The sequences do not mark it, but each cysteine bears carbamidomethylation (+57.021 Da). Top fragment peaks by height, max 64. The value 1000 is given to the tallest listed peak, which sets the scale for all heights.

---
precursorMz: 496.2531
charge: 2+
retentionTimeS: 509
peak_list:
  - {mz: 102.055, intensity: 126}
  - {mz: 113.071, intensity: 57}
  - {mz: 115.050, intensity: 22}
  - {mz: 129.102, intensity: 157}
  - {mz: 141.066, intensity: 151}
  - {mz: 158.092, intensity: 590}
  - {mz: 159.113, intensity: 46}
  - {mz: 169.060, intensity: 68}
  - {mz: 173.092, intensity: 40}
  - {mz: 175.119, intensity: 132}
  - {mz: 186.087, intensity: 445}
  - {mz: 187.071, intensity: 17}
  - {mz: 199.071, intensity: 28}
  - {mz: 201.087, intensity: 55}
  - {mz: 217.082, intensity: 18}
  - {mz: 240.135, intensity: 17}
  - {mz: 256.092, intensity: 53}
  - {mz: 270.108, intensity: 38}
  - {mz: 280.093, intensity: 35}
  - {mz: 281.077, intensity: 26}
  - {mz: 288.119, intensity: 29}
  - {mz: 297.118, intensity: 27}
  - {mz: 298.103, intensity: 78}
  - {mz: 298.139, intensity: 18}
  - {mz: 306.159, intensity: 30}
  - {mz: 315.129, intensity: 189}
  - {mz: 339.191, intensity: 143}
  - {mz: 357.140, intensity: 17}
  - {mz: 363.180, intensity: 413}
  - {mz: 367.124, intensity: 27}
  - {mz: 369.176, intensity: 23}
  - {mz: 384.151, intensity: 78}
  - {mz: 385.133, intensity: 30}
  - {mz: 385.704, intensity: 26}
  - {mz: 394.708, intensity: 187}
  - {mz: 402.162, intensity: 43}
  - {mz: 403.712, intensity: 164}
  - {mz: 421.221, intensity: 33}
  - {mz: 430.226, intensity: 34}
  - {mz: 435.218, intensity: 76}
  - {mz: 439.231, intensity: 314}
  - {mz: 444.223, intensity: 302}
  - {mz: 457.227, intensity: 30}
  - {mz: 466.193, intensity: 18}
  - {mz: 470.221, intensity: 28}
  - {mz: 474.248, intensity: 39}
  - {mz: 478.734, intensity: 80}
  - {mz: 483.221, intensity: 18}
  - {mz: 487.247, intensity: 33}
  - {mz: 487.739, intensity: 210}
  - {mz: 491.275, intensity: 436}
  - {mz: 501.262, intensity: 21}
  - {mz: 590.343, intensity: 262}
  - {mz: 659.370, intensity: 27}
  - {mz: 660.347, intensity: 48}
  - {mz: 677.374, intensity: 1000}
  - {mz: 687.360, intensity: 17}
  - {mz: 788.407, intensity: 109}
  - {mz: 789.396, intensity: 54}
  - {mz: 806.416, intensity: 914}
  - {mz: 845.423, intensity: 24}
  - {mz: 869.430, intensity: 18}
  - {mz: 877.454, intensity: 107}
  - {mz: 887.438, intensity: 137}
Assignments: 102.06 is immonium E | 158.09 is a2 | 169.06 is b2-NH3 | 173.09 is internal AE-CO | 175.12 is y1 | 186.09 is b2 | 199.07 is internal ES-H2O | 201.09 is internal AE | 217.08 is internal ES | 270.11 is internal AES-H2O | 288.12 is internal AES | 297.12 is b3-H2O | 298.10 is b3-NH3 | 306.16 is y2 | 315.13 is b3 | 339.19 is y6²⁺ | 363.18 is y3 | 384.15 is b4-H2O | 385.13 is b4-NH3 | 394.71 is y7-H2O²⁺ | 402.16 is b4 | 403.71 is y7²⁺ | 430.23 is y8-H2O²⁺ | 439.23 is y8²⁺ | 474.25 is y4-NH3 | 483.22 is b5-H2O | 487.25 is parent-H2O²⁺ | 487.74 is parent-NH3²⁺ | 491.28 is y4 | 590.34 is y5 | 659.37 is y6-H2O | 660.35 is y6-NH3 | 677.37 is y6 | 788.41 is y7-H2O | 789.40 is y7-NH3 | 806.42 is y7 | 877.45 is y8
Best hit: NAESVKGMR - 99%
Molecular formula: C39H70N14O14S; Precursor mass error: -0.0 ppm; Explained intensity: 82%; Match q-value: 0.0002

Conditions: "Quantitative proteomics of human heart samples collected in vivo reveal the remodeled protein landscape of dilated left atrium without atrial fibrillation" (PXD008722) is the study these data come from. Sample source (organism): Homo sapiens. Sample conditions: material: right atrium biopsy; clinical group: mitral valve regurgitation; fraction: 1. The digesting enzyme was trypsin. Spectra were acquired by HCD fragmentation; the instrument was Q Exactive.